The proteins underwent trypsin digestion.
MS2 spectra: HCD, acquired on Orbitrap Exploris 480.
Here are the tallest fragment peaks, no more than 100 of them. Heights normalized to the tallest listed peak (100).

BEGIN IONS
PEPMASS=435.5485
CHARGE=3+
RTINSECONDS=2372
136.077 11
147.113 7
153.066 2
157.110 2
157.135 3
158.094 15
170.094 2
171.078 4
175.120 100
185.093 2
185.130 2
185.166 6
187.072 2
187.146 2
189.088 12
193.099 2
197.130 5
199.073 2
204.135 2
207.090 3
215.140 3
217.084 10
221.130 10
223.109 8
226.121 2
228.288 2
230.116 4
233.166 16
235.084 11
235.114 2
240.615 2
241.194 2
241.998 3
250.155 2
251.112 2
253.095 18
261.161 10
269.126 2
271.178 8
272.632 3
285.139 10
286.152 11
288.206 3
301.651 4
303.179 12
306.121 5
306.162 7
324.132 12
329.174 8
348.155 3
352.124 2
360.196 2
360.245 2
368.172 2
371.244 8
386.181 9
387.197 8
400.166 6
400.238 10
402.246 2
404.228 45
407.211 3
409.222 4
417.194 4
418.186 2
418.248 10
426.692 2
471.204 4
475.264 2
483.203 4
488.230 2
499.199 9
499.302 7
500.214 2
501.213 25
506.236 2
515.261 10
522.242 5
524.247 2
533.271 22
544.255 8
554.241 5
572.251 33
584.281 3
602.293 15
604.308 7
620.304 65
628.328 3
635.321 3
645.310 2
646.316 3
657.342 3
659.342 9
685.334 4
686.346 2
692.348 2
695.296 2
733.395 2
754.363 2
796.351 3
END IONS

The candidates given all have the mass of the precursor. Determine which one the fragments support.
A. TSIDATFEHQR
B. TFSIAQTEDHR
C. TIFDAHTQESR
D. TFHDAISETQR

Candidate D, TFHDAISETQR.

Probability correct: 0.99
Explained peaks:
y1-H2O 157.110
AI-CO internal 157.135
y1-NH3 158.094
y1 175.120
AI internal 185.130
DA internal 187.072
SE-CO internal 189.088
SE-H2O internal 199.073
SE internal 217.084
a2 221.130
TQ internal 230.116
b4^2+ 251.112
HD internal 253.095
FH internal 285.139
y2-NH3 286.152
y5-H2O^2+ 301.651
y2 303.179
HDA internal 324.132
b3-H2O 368.172
b3 386.181
y3-NH3 387.197
FHD internal 400.166
y3 404.228
FHDA internal 471.204
b4-H2O 483.203
b4 501.213
y4-H2O 515.261
y4 533.271
a5 544.255
b5-H2O 554.241
b5 572.251
y10^2+ 602.293
y5 620.304
a6 657.342
b6 685.334
y6 733.395
b7-H2O 754.363